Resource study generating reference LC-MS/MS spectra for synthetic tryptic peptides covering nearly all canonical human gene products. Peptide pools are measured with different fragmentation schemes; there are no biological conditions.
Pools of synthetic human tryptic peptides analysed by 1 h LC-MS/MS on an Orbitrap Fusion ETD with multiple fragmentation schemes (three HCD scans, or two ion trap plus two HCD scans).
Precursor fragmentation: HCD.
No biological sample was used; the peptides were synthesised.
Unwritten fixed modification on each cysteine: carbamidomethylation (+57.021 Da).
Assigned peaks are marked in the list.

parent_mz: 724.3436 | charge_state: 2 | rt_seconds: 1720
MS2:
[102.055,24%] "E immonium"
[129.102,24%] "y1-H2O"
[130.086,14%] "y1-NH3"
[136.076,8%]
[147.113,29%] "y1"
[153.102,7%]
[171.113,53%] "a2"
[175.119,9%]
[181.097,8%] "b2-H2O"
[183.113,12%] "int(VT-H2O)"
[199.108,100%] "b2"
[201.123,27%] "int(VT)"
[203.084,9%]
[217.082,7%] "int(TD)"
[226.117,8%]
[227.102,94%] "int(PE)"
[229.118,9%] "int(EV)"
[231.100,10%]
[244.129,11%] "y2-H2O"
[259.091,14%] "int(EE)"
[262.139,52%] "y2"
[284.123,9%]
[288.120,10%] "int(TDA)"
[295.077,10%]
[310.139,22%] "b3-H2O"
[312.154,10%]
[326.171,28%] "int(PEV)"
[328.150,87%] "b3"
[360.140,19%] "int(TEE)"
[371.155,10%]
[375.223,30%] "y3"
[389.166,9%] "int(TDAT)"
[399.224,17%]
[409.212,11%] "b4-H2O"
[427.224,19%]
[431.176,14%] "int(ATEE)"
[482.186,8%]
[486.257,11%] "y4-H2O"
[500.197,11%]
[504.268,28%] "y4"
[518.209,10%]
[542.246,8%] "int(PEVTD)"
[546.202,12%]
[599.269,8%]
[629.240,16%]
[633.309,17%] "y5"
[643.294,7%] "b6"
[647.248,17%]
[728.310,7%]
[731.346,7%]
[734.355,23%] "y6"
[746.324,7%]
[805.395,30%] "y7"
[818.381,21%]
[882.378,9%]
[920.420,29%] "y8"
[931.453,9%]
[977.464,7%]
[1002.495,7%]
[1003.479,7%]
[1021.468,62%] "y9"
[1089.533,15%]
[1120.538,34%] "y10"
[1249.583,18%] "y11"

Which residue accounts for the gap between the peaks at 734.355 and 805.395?
Peak-to-peak difference 71.040; matches alanine (A), residue mass 71.037.

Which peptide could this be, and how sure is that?
TPEVTDATEEIDK
Conf.: 99%

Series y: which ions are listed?
y1, y2, y3, y4, y5, y6, y7, y8, y9, y10 and y11.

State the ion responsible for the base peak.
m/z 199.108 is assigned as b2, that is, the first 2 residues (TP), charge 1+.

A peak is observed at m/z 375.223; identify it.
The ion observed at m/z 375.223 is y3. It represents the last 3 residues (IDK), charge 1+.

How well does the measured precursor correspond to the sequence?
m/z (calc) = 724.3436; error = 0.0 ppm.